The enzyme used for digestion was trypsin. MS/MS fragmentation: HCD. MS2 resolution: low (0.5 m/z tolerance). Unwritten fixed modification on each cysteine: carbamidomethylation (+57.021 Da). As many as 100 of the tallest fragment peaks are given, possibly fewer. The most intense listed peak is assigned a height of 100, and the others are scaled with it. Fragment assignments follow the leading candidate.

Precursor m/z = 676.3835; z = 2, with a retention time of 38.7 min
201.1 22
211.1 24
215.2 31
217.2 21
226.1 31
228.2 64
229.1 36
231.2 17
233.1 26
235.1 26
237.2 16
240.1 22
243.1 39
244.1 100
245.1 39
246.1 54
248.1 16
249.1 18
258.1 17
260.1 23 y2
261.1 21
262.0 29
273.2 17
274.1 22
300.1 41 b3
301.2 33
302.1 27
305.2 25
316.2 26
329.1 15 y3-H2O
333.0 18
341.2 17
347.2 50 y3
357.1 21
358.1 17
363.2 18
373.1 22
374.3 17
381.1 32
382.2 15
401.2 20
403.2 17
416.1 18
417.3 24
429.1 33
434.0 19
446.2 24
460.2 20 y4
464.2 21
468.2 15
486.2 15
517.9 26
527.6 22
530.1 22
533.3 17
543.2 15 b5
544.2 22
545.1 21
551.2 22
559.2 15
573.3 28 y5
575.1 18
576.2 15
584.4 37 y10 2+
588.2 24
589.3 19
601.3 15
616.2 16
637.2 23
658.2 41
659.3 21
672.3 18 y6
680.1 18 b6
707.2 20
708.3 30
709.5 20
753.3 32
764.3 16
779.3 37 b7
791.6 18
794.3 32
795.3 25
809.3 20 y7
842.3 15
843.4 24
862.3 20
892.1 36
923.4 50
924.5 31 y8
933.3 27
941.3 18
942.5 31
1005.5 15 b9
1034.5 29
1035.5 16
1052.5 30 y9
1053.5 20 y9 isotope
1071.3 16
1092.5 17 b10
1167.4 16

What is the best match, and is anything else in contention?
ALDQDHVLISLK, probability 0.99

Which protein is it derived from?
Sporulation kinase E (kinE, O31661), residues 654 to 665.